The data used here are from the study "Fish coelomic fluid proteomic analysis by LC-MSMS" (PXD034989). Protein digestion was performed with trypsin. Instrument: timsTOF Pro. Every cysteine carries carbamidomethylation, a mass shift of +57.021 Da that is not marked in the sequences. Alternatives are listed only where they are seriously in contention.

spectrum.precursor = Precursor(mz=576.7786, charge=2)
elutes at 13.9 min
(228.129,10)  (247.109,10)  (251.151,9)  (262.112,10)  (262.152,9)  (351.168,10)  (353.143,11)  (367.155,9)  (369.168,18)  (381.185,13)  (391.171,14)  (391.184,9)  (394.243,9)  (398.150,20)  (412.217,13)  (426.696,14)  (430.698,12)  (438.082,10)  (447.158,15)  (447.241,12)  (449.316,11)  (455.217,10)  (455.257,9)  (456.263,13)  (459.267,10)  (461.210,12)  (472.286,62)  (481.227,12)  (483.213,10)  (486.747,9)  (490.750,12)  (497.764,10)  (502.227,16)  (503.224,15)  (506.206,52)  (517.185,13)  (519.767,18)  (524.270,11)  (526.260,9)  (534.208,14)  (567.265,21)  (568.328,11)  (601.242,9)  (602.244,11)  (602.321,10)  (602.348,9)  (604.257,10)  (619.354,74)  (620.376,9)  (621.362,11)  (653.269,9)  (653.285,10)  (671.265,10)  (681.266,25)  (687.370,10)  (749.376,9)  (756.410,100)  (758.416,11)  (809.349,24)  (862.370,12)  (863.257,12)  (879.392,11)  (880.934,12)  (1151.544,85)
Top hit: DGSHHFPISR
Match confidence: very strong, 99%
PTMs: none; Formula: C50H73N17O15; Theoretical neutral mass: 1151.5472 Da; Precursor mass error: -4.0 ppm; Intensity explained: 35%; Backbone bonds with an ion: 6 of 9; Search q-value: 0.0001
Ions assigned: 262.152 y2, 447.241 y7^2, 455.257 y4-17, 472.286 y4, 490.750 y8^2, 506.206 a5, 534.208 b5, 602.321 y5-17, 619.354 y5, 681.266 b6, 756.410 y6